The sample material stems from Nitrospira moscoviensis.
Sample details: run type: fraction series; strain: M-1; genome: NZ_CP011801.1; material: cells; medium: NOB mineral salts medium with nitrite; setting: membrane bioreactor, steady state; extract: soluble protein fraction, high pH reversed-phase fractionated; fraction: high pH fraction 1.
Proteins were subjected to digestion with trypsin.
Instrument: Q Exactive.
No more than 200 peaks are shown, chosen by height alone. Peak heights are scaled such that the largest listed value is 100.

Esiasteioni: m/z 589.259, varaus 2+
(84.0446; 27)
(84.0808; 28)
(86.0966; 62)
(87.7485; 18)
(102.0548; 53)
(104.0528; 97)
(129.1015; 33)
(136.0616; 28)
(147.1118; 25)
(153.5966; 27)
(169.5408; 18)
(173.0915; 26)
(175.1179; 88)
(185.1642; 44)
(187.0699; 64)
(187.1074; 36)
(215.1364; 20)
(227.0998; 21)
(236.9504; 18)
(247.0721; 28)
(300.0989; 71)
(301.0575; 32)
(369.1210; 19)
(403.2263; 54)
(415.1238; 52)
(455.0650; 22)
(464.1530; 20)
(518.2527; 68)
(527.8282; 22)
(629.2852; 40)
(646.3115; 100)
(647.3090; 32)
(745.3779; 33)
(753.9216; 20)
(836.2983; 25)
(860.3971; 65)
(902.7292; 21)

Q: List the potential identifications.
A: EGMDVQDVER
Confidence: 99%

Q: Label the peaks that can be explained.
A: immonium E-H2O (84.0446), a(1) (102.0548), immonium M (104.0528), y(1) (175.1179), b(2) (187.0699), MD internal (247.0721), b(3)-H2O (300.0989), y(3) (403.2263), b(4)-H2O (415.1238), y(4) (518.2527), y(5)-NH3 (629.2852), y(5) (646.3115), y(5) M+1 (647.3090), y(6) (745.3779), y(7) (860.3971)

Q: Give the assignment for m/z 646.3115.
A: The peak at m/z 646.3115 is y(5): the last 5 residues (QDVER), charge 1+.

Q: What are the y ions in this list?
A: y1, y3, y4, y5, y6 and y7.

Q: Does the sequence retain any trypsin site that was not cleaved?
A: Missed cleavages: none.

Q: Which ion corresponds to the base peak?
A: Ion y(5) is the peak at m/z 646.3115: the last 5 residues (QDVER), charge 1+.